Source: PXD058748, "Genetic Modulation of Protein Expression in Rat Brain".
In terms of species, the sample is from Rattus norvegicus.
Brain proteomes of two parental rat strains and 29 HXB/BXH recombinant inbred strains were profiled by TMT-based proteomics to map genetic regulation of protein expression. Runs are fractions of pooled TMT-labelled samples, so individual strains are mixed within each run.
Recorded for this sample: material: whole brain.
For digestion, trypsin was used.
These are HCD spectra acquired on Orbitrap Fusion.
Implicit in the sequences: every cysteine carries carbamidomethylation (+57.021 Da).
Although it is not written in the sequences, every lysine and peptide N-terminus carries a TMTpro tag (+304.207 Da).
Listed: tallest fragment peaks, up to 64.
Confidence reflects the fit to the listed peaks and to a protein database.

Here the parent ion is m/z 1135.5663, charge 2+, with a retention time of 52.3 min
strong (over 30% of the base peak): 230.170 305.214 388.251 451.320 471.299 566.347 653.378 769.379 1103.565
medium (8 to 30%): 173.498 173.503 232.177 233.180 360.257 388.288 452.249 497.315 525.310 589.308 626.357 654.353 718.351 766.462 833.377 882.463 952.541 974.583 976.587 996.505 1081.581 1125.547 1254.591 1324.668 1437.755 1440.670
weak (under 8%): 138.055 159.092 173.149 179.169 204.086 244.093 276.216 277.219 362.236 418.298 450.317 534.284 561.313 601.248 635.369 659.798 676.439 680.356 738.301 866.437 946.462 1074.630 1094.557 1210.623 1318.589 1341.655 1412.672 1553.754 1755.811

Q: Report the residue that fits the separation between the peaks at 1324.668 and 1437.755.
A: The two peaks differ by 113.087; this matches leucine or isoleucine (L/I), residue mass 113.084.

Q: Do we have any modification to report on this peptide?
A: Yes. What should be reported: oxidation on M1.

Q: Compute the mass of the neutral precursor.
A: It is 2269.118 Da, since (m/z − 1.00728) × 2 gives that value.

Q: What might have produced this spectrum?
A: M[Oxidation]HEDINEEWISDK
How sure: 99%

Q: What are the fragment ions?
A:
451.320  y1
653.378  y3
769.379  b4-64
1103.565  parent-64^2+
305.214  cleaved tag
566.347  y2
766.462  y4
1254.591  b8-64
952.541  y5
654.353  b3-64
525.310  b2-64
833.377  b4
882.463  b5-64
1440.670  b9-64
996.505  b6-64
1125.547  b7-64
452.249  b1
589.308  b2
1081.581  y6
1324.668  y8
1437.755  y9
718.351  b3
1553.754  b10-64
659.798  b8^2+
1755.811  b12-64
1318.589  b8
946.462  b5
1210.623  y7
159.092  immonium W
635.369  y3-18
561.313  a2